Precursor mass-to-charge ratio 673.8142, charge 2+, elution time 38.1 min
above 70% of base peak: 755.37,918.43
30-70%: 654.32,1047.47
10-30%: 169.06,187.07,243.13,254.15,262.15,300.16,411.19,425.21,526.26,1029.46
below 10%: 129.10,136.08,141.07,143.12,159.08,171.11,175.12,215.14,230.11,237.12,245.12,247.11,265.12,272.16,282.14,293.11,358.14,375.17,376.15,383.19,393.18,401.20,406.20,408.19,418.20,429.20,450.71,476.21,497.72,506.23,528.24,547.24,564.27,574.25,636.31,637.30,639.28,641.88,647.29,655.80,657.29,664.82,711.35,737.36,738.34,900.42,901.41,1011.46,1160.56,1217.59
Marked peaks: 175.12 = y1, 262.15 = y2, 425.21 = y3, 526.26 = y4, 654.32 = y5, 755.37 = y6, 918.43 = y7, 1047.47 = y8, 1160.56 = y9, 1217.59 = y10, 187.07 = b2, 300.16 = b3, 429.20 = b4, 245.12 = y2-NH3, 408.19 = y3-NH3, 636.31 = y5-H2O, 637.30 = y5-NH3, 737.36 = y6-H2O, 738.34 = y6-NH3, 900.42 = y7-H2O, 901.41 = y7-NH3, 450.71 = y7-H2O^2, 1029.46 = y8-H2O, 169.06 = b2-H2O, 282.14 = b3-H2O, 411.19 = b4-H2O, 574.25 = b5-H2O, 159.08 = a2, 272.16 = a3, 401.20 = a4, 143.12 = internal-GL-CO, 171.11 = internal-GL, 215.14 = internal-LE-CO, 230.11 = internal-TQ, 237.12 = internal-YT-CO, 243.13 = internal-LE, 247.11 = internal-YT-H2O, 265.12 = internal-YT, 293.11 = internal-EY, 375.17 = internal-YTQ-H2O, 393.18 = internal-YTQ, 406.20 = internal-LEY, 136.08 = Imm-Y
Possible peptides:
* EGLEYTQTYSR	0.99
Modifications: none
Elemental formula: C58H87N15O22
Calculated monoisotopic mass: 1345.6150 Da
Mass error: -0.9 ppm
Backbone bonds with an ion: 10 of 10
Source protein: DNA gyrase subunit B (KIW84_032669, A0A9D4XYK5)
Location: 225-235
Precursor neutral mass: 1345.614 Da
Residues the ladder does not order: none

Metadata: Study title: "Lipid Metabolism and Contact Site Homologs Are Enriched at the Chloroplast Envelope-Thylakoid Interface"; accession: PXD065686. Organism(s): Lathyrus oleraceus. The study asks how lipids move from the chloroplast envelope to the thylakoid membrane, testing for direct membrane contacts. Pea chloroplast membranes were split into inner envelope and thylakoid fractions and then separated on continuous sucrose gradients. Serial gradient fractions were profiled by proteomics to find proteins enriched in an intermediate-density membrane population. Sample details: material: chloroplast membrane fraction; extract: sucrose gradient membrane fraction, in-gel tryptic digest. The protein sample was treated with trypsin for digestion. Mass spectrometer: Orbitrap Eclipse.